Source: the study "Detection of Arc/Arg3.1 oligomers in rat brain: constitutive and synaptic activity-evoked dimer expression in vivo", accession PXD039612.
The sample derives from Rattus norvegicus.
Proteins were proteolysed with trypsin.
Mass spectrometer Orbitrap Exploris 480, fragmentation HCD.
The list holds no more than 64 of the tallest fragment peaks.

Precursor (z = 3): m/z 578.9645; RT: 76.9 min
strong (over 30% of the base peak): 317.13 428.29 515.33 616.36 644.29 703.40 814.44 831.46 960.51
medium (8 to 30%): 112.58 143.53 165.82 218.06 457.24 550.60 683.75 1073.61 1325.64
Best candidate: MTIC(+57.02)GVLEQSTSPALK
Reliability: 0.90
Bonds covered: 6 of 15; Protein match: Exopolyphosphatase PRUNE1 (Prune1, Q6AYG3); Protein positions: 310-325; Organism: Rattus norvegicus; Residues the ladder does not order: M1-L7, P13-K16
Peak assignments: 218.06 internal-C(+57.02)G | 317.13 internal-C(+57.02)GV | 428.29 y4 | 515.33 y5 | 616.36 y6 | 644.29 b6-H2O | 703.40 y7 | 814.44 y8-NH3 | 831.46 y8 | 960.51 y9